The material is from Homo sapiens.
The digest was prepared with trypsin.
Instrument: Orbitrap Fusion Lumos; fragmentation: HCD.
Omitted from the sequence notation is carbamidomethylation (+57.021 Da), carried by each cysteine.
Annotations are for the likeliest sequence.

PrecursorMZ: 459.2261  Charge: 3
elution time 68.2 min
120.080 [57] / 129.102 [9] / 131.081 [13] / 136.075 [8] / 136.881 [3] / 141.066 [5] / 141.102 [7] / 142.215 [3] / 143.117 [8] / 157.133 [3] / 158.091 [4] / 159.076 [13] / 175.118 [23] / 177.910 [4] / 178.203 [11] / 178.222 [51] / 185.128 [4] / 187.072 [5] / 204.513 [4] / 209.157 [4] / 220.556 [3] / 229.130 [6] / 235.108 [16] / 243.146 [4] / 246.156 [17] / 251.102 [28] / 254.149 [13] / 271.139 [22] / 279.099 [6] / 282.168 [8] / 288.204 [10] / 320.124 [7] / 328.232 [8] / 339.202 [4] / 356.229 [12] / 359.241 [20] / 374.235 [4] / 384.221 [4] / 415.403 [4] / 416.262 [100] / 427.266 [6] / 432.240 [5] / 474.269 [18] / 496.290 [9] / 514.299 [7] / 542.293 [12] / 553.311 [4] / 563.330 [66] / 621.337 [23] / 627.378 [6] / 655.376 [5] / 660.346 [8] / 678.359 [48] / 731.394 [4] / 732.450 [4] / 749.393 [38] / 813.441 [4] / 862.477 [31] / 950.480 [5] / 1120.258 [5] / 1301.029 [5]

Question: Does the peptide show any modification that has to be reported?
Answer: Affirmative: a diglycine remnant of ubiquitin on K5.

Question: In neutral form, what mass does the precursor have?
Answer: From (m/z − 1.00728) × 3 we get 1374.656 Da.

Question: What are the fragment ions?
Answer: 120.080 immonium F, 136.075 immonium Y, 158.091 y1-NH3, 175.118 y1, 251.102 a2, 279.099 b2, 288.204 y2, 432.240 y6++, 474.269 y4, 621.337 y5

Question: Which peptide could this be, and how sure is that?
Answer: DYFSK(gg)FGEIR
Certainty: very high
Other possibilities: nothing close

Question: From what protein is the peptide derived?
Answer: RNA-binding protein Musashi homolog 2 (MSI2, Q96DH6), residues 39 to 48.